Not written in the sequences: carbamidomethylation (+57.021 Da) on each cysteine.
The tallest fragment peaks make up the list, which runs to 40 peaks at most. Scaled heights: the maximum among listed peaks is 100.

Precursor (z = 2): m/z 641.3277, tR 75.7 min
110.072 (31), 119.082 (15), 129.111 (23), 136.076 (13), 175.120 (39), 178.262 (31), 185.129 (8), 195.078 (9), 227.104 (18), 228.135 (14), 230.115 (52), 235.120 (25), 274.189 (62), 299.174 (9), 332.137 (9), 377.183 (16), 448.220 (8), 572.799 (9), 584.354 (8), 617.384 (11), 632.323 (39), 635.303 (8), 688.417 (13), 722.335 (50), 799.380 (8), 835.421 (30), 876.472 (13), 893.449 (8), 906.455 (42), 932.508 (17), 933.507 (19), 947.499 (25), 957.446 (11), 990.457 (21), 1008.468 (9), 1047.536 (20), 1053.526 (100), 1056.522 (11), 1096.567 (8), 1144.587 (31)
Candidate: HPDTTLDLDVR
P(correct): 99%
Chemical formula: C54H88N16O20 | Error: +3.7 ppm | Matched intensity: 38% | Backbone bonds with an ion: 6 of 10 | Measured neutral mass: 1280.641 Da | Order not fixed by the main ion series: T4-L8
Fragment assignments:
- 110.07: H immonium
- 175.12: y1
- 235.12: b2
- 274.19: y2
- 332.14: b3-H2O
- 572.80: y10++
- 632.32: prec-H2O++
- 893.45: b8
- 932.51: y8
- 933.51: y8 isotope
- 990.46: b9-H2O
- 1008.47: b9
- 1047.54: y9
- 1144.59: y10
Apparently also in the isolation window: TQFAISTEETR (2+), giving b2 230.12, b3 377.18, b4 448.22, y5 635.30, y6 722.34, y7 835.42, y8 906.46, y9 1053.53

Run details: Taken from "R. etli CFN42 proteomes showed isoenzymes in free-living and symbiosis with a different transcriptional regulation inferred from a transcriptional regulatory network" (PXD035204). Sample: Rhizobium etli CFN 42. Recorded for this sample: strain: CFN42; material: bacteroids from root nodules; setting: symbiosis with Phaseolus vulgaris; time: 18 days post-inoculation. Protein digestion was performed with trypsin. Acquisition: HCD on LTQ.